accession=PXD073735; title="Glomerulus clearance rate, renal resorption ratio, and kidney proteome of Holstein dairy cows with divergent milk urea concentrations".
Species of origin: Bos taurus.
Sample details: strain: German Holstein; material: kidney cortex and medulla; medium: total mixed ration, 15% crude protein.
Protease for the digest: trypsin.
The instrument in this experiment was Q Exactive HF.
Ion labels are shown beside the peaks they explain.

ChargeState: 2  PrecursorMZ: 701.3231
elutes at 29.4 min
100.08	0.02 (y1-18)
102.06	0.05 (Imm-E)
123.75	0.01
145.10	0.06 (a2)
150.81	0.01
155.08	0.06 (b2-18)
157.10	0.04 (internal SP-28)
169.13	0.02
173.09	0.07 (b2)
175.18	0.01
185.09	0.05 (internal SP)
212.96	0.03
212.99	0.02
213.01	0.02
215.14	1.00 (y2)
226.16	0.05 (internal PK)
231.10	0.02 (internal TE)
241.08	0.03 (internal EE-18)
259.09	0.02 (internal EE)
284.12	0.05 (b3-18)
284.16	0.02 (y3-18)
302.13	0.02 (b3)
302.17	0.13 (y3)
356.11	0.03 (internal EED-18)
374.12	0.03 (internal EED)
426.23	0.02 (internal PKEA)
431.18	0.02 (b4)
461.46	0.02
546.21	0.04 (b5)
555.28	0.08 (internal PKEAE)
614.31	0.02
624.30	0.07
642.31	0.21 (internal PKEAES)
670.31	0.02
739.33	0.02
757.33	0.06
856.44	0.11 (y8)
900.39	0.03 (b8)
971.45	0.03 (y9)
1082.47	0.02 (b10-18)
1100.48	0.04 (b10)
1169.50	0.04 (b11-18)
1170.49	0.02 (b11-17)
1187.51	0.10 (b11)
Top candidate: ATEEDPKEAESPV (99%)
Molecular formula: C58H92N14O26
Precursor error: +0.7 ppm
Matched intensity: 89%
Bonds covered: 7 of 12
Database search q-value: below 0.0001
Source protein: Monocarboxylate transporter 1 (SLC16A1, Q3MHW6)
Residues: 489-501
Species: Bos taurus
Observed mass: 1400.632 Da
Residues the ladder does not order: A1-T2, P6-E8, A9-E10, P12-V13